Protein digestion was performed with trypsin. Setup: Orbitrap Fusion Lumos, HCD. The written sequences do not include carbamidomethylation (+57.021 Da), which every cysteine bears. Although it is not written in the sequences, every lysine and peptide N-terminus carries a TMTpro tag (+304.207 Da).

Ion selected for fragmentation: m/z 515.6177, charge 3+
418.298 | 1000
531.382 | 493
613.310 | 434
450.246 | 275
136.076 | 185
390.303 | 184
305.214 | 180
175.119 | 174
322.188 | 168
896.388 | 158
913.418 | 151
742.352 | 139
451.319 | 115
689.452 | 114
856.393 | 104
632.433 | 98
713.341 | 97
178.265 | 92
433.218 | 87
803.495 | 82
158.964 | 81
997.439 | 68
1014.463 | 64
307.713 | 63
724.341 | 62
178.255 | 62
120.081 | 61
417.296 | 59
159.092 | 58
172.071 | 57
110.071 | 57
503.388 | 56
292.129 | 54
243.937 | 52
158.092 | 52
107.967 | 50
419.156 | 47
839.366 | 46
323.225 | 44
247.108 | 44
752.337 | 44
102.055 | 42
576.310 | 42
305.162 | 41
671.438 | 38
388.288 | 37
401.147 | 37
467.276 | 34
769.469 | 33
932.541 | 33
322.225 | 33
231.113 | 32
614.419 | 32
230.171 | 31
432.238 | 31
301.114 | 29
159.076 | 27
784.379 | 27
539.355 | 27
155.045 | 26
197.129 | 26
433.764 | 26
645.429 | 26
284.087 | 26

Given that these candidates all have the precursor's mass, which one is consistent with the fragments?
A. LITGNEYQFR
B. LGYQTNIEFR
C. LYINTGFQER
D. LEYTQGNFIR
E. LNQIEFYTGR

A (LITGNEYQFR).

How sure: 99%
Peak labels:
imm(E): 102.055
imm(F): 120.081
imm(Y): 136.076
y1-17: 158.092
TG internal: 159.076
GN internal: 172.071
y1: 175.119
YQ internal: 292.129
GNE internal: 301.114
y2-17: 305.162
tag ion: 305.214
y2: 322.188
a1: 390.303
b1: 418.298
y3-18: 432.238
y3-17: 433.218
y3: 450.246
a2: 503.388
b2: 531.382
y4: 613.310
b3-18: 614.419
b3: 632.433
b4-18: 671.438
b4: 689.452
y5-18: 724.341
y5: 742.352
b5: 803.495
y6-17: 839.366
y6: 856.393
y7-17: 896.388
y7: 913.418
b6: 932.541
y8-17: 997.439
y8: 1014.463